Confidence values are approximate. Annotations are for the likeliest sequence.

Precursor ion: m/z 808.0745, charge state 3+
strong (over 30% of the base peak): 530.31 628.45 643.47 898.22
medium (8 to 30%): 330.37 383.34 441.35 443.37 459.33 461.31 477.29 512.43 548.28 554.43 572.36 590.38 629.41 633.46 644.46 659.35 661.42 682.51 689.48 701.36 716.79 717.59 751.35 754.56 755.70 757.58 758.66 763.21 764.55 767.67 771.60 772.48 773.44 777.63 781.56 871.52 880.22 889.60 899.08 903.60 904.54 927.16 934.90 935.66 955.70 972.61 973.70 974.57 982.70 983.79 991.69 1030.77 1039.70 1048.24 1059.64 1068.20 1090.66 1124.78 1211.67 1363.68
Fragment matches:
- y6, 628.45
- y7, 757.58
- y8, 871.52
- y9, 972.61
- y10, 1059.64
- y10++, 530.31
- y18++, 934.90
- y19++, 991.69
- y20++, 1048.24
- b4, 441.35
- b5, 554.43
- b13, 1363.68
- b13++, 682.51
- b17++, 898.22
- b21++, 1068.20
- b22++, 1124.78
- b15-H2O++, 767.67
- y6 isotope, 629.41
Best hit: DLVIIGGHVTDNESTNEPSGVIR (99%)
Elemental formula: C102H168N30O38 | Calculated mass: 2421.2136 Da | Precursor mass error: -4.9 ppm | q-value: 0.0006 | Source protein: Quinoprotein glucose dehydrogenase (gcd, Q88MX4) | Measured neutral mass: 2421.202 Da | Residues whose order the peaks leave open: D1-V3, G6-E13, P18-V21

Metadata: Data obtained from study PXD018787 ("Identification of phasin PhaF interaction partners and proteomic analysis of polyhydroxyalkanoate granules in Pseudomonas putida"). The biological material was derived from Pseudomonas putida KT2440. Experimental condition: strain: KT2440; material: PHA granules; medium: M63 nitrogen-limited minimal medium with 15 mM sodium octanoate; time: 24 hours; extract: sucrose gradient granule isolation. Digestion of the proteins employed trypsin. Spectra from LTQ Orbitrap Velos, fragmentation method CID. Fragment tolerance: 0.5 m/z.